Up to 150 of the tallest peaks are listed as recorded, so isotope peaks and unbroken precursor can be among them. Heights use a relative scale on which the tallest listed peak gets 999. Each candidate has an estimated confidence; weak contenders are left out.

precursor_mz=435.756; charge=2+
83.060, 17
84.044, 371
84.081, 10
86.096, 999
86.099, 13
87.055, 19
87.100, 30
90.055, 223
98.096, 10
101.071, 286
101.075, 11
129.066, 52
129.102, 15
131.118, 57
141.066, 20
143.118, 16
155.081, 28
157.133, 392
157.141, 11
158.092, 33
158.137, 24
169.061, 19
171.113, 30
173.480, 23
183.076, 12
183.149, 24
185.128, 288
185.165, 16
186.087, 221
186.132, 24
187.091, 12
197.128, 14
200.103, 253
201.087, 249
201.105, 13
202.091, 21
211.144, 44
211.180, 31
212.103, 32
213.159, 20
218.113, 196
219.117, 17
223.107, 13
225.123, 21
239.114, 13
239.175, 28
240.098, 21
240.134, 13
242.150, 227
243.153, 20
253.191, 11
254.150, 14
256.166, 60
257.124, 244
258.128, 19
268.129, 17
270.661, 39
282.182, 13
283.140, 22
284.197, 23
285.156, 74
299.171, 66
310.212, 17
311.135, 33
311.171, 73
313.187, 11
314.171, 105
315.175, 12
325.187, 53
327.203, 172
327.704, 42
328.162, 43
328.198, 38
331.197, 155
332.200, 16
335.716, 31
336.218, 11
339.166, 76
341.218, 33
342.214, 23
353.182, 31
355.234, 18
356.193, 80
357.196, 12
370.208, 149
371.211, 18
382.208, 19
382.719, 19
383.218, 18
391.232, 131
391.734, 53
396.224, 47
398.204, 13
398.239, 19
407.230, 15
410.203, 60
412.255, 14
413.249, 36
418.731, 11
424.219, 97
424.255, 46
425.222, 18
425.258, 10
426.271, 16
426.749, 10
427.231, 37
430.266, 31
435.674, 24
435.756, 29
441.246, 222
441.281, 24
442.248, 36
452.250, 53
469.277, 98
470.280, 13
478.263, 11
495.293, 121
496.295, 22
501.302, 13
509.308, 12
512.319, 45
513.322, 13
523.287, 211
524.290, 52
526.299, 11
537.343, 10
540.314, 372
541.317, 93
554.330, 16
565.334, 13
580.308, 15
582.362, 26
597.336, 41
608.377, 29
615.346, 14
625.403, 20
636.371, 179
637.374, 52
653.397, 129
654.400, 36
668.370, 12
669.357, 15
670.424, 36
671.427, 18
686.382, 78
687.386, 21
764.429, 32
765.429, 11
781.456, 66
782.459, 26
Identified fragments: y1 (90.055), y2 (218.113), y3 (331.197), y4 (430.266), y5 (501.302), y6 (615.346), y7 (686.382), b2 (185.128), b3 (256.166), b4 (370.208), b5 (441.246), b6 (540.314), b7 (653.397), b8 (781.456), y2-H2O (200.103), y2-NH3 (201.087), y3-H2O (313.187), y3-NH3 (314.171), y4-H2O (412.255), y7-NH3 (669.357), b4-NH3 (353.182), b5-NH3 (424.219), b6-NH3 (523.287), b7-NH3 (636.371), b8-NH3 (764.429), a2 (157.133), a4 (342.214), a5 (413.249), a6 (512.319), a7 (625.403), prec-H2O²⁺ (426.749), prec²⁺ (435.756), int AV-CO (143.118), int AN-CO (158.092), int AV (171.113), int VL-CO (185.165), int AN (186.087), int VL (213.159), int LQ (242.150), int ANA (257.124), int AVL (284.197), int NAV (285.156), int LAN (299.171), int VLQ (341.218), int ANAV (356.193), int NAVL (398.239), immonium Q-NH3 (84.044), immonium L/I (86.096), immonium N (87.055), immonium Q (101.071), immonium L/I M+1 (87.100), a2 M+1 (158.137), b2 M+1 (186.132), int AN M+1 (187.091), y2-H2O M+1 (201.105), y2-NH3 M+1 (202.091), y2 M+1 (219.117), int LQ M+1 (243.153), int ANA M+1 (258.128), y3-NH3 M+1 (315.175), y3 M+1 (332.200), int ANAV M+1 (357.196), b4 M+1 (371.211), b5-NH3 M+1 (425.222), b5 M+1 (442.248), a6 M+1 (513.322), b6-NH3 M+1 (524.290), b6 M+1 (541.317), b7-NH3 M+1 (637.374), b7 M+1 (654.400), y7 M+1 (687.386), b8-NH3 M+1 (765.429), b8 M+1 (782.459)
Candidate peptides:
#1 ALANAVLQA: 0.99
Modifications: none | Molecular formula: C38H67N11O12 | Theoretical neutral mass: 869.4971 Da | Protein: Protein Lines homolog 1 (LINS1, Q8NG48) | Organism: Homo sapiens | Precursor neutral mass: 869.497 Da | Order not fixed by the main ion series: A1-L2

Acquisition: Source species: Homo sapiens. Sample conditions: run type: fraction series; strain: SK-N-MC expressing HLA-A*02:01; material: cells; health: Ewing sarcoma; treatment: interferon gamma; dose: 100 IU/mL; time: 24 h; extract: HLA class I peptides (bb7.2 immunoprecipitation); fraction: 8. Take into account that no protease digestion was applied to these peptides. The fragmentation method was HCD, and the measurements were made on Orbitrap Fusion.